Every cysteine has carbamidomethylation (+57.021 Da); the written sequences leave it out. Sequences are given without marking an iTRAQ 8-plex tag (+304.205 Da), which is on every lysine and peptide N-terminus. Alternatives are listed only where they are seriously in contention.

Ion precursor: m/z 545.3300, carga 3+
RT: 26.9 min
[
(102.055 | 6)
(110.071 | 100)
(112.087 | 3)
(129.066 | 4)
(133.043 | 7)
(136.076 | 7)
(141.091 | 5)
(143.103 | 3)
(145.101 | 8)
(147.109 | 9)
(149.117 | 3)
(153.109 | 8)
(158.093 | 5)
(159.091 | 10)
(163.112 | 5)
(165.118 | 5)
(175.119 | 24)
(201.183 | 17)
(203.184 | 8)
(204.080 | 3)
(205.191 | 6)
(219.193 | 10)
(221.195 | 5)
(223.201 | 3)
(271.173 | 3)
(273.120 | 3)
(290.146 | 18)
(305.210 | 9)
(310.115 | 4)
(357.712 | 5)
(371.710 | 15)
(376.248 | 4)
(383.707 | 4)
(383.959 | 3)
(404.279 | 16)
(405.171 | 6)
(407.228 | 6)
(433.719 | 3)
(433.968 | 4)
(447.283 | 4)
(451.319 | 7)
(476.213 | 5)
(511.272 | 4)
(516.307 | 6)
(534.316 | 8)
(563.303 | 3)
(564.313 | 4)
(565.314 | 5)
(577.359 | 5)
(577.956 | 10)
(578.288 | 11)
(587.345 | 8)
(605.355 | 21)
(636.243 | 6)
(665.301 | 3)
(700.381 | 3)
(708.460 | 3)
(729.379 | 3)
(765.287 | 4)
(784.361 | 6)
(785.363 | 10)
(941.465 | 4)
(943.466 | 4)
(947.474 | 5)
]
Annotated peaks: 451.319: y1 +K | 708.460: y4 +GTV | 376.248: b1 +A | 447.283: b2 +A | 534.316: b3 +S | 605.355: b4 +A | 371.710: b5(2+) +H | 407.228: b6(2+) +A | 516.307: b3-H2O | 587.345: b4-H2O | 577.359: a4 | 110.071: imm(H) | 305.210: cleaved tag
Assignment: AASAHAIGTVK (confidence 99%)
Modifications: only the fixed ones | Chemical formula: C58[13C]14H124N20[15N]2O20 | Matched intensity: 38% | Bonds covered: 8 of 10 | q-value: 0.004

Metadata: The sample analysed here came from Capra hircus. The sample: strain: Anhui white goat; material: ovary; itraq mix: prepubertal and pubertal ovaries. Digestion of the proteins employed trypsin. Instrument for these spectra: Q Exactive HF.